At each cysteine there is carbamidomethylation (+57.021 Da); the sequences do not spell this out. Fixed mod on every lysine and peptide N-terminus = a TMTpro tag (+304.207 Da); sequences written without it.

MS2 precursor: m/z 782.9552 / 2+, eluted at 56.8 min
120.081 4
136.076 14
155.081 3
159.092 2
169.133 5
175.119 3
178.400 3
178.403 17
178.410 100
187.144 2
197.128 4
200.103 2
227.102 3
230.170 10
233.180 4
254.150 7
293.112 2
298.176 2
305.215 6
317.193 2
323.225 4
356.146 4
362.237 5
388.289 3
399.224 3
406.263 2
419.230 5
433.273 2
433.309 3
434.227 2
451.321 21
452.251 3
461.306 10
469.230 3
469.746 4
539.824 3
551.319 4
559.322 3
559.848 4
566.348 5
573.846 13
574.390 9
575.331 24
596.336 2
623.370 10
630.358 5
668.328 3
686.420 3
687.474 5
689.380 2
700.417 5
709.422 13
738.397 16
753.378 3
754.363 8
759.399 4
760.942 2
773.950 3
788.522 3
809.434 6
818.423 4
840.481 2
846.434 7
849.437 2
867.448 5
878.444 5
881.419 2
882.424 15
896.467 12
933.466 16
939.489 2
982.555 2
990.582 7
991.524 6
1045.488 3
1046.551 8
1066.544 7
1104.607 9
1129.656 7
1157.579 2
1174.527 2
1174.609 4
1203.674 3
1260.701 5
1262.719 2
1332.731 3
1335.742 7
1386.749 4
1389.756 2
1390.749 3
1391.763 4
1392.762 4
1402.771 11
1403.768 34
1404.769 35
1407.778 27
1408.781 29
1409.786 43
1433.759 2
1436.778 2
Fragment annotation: y4+ 419.23 | y5+ 575.33 | y8+ 878.44 | y9+ 991.52 | y10+ 1104.61 | y11+ 1203.67 | b1+ 362.24 | b2+ 461.31 | b3+ 574.39 | b4+ 687.47 | b5+ 788.52 | b7+ 990.58 | b8++ 573.85 | b11++ 700.42 | b8-NH3+ 1129.66 | a2+ 433.31 | precursor-H2O++ 773.95 | imm F 120.08 | cleaved tag 305.22
Shortlist:
1. GVILTSDRPGVF | 0.99
Chemical formula: C65[13C]7H118N16[15N]2O20; Explained intensity: 17%; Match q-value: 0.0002; From protein: Enoyl-CoA delta isomerase 1, mitochondrial (ECI1, P42126); Protein positions: 93-104; Protein's organism: Homo sapiens; Cleavage: one end was not made by the enzyme

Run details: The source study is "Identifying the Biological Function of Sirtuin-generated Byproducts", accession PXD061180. Species: Homo sapiens. The sample: strain: HCT116; material: cell lysate; extract: soluble fraction after 48-58 °C heat gradient; multiplexed treatments: water control, O-acetyl-ADP-ribose, ADP-ribose, nicotinamide, NAD, AMP (1 mM each). The peptides come from proteins digested with trypsin. Tandem mass spectra were obtained on Orbitrap Fusion Lumos by means of HCD fragmentation.